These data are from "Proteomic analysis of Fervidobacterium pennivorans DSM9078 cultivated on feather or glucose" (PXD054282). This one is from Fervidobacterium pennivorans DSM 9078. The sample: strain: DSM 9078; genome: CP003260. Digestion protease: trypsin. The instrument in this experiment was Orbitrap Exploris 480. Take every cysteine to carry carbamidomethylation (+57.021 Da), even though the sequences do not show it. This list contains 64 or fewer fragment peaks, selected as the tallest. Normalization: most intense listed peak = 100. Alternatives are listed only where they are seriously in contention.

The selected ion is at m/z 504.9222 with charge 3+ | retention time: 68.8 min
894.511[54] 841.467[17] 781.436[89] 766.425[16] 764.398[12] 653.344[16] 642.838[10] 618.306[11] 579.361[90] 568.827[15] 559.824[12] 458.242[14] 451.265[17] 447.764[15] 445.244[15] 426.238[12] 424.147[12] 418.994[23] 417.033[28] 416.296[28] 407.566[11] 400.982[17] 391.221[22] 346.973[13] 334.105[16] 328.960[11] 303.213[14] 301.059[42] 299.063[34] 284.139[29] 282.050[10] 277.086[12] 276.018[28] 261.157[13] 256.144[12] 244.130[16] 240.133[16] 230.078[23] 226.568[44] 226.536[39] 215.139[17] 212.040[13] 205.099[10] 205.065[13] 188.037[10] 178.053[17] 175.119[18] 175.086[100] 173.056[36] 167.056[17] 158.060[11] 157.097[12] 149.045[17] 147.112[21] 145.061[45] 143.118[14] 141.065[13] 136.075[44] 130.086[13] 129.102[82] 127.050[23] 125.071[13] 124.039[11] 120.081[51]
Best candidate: DGGM[+15.9949]EIIW[+15.9949]YLRK
Certainty: 0.90
Chemical formula: C68H105N17O20S
Calculated mass: 1511.7443 Da
Precursor error: +0.3 ppm
Share of listed intensity explained: 40%
Bond coverage: 9 of 11
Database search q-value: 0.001
Species: Fervidobacterium pennivorans
Stretches of unproven order: D1-G2, E5-I6
Peak identities: y1-H2O+ at 129.102, y1-NH3+ at 130.086, imm Y at 136.075, a2+ at 145.061, y1+ at 147.112, b2+ at 173.056, b3+ at 230.078, y2+ at 303.213, internal GM[+15.9949]E at 334.105, y5++ at 391.221, y3+ at 416.296, y6++ at 447.764, y8-H2O++ at 559.824, y8++ at 568.827, y4+ at 579.361, y5+ at 781.436, y6+ at 894.511